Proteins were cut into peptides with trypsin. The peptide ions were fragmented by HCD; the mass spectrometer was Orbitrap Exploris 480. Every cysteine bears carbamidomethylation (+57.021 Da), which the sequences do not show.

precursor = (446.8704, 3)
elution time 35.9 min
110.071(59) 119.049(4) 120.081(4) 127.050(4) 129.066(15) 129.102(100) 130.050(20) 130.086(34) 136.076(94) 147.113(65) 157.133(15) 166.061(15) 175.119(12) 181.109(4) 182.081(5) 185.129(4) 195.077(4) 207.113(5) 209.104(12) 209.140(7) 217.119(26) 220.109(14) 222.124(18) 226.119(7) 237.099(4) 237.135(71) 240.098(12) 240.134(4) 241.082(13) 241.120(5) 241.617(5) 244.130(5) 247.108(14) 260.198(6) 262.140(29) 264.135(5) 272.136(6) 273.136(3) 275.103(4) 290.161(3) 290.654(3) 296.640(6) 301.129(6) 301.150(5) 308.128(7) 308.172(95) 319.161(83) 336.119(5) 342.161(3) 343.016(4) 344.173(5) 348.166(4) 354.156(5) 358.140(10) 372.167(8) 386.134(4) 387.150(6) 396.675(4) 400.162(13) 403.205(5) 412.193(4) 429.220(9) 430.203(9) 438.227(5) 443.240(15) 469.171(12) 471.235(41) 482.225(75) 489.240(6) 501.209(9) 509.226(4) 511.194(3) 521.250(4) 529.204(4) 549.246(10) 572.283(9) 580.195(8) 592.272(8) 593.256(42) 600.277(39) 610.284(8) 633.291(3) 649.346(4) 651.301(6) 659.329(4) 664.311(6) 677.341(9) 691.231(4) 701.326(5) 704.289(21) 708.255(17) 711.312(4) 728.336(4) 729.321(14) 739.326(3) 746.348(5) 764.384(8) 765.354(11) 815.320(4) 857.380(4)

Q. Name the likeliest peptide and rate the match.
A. {"VHAYEEQYGDK": "99%"}

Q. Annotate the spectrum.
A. 147.11 (y_1), 262.14 (y_2), 319.16 (y_3), 482.23 (y_4), 241.62 (y_4 2+), 610.28 (y_5), 739.33 (y_6), 237.14 (b_2), 308.17 (b_3), 471.24 (b_4), 600.28 (b_5), 729.32 (b_6), 857.38 (b_7), 129.10 (y_1-H2O), 130.09 (y_1-NH3), 244.13 (y_2-H2O), 301.15 (y_3-H2O), 592.27 (y_5-H2O), 593.26 (y_5-NH3), 296.64 (y_5-H2O 2+), 290.16 (b_3-H2O), 711.31 (b_6-H2O), 209.14 (a_2), 443.24 (a_4), 572.28 (a_5), 701.33 (a_6), 181.11 (int(HA-CO)), 209.10 (int(HA)), 336.12 (int(YGD)), 372.17 (int(HAY)), 387.15 (int(EEQ)), 501.21 (int(HAYE)), 110.07 (immonium H), 136.08 (immonium Y)

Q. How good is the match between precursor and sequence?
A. m/z (calc) = 446.8702; error = +0.4 ppm.